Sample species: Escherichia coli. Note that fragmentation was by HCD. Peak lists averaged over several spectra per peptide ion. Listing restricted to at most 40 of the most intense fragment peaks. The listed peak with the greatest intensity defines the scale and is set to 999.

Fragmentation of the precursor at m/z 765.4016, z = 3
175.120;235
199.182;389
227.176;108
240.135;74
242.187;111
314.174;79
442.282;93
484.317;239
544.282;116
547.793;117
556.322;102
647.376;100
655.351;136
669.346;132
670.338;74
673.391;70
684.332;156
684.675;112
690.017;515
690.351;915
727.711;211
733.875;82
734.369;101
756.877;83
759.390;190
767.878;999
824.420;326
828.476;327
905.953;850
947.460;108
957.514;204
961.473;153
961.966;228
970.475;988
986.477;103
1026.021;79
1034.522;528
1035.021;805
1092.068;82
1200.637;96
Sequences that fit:
* LLKEYLPASYHEGSKNPVAR + a sodium ion in place of a proton (+21.982 Da) (site open) [very likely, 90%]
Protein: Bifunctional aldehyde-alcohol dehydrogenase AdhE (adhE, P0A9Q7)
Location: 681-700
Protein's organism: Escherichia coli
Assigned peaks:
ion	m/z
y1	175.12
a2	199.18
b2	227.18
int(LK)	242.19
y4	442.28
b4	484.32
y5	556.32
b5	647.38
y18 3+	690.02
y18 3+ isotope	690.35
y19 3+	727.71
b12 2+	733.88
b12 2+ isotope	734.37
y14 2+	767.88
y15 2+	824.42
y8	828.48
y16 2+	905.95
y17-NH3 2+	961.97
y17 2+	970.48
y18-NH3 2+	1026.02
y18 2+	1034.52
y18 2+ isotope	1035.02